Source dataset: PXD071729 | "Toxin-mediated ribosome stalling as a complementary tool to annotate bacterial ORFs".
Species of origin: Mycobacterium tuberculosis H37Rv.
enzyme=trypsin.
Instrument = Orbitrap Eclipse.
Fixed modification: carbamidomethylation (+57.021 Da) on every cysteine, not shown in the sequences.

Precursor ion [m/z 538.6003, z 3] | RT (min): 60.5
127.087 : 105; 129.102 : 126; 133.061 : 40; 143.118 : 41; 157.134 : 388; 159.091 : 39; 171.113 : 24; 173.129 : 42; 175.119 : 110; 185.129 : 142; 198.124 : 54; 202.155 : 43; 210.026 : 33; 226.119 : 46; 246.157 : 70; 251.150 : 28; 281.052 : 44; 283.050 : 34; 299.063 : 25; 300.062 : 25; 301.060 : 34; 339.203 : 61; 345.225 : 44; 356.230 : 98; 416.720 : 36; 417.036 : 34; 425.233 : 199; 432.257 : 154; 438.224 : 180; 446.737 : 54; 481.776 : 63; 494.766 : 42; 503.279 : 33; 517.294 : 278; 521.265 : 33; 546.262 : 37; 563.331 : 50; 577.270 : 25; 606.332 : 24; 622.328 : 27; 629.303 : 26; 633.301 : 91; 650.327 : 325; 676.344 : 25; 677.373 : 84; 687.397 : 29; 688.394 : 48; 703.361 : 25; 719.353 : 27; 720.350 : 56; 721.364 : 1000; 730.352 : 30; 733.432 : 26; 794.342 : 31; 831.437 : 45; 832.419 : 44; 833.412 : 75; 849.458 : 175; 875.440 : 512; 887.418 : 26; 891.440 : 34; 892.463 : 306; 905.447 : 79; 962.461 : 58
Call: LHAAGLWATM(ox)QQDR
Posterior probability: 90%
Measured neutral mass: 1612.779 Da
Fragment annotation: [(159.091, "imm. W"), (175.119, "y1"), (251.150, "b2"), (546.262, "y4"), (563.331, "b6"), (629.303, "y5-CH4SO"), (730.352, "y6-CH4SO"), (794.342, "y6")]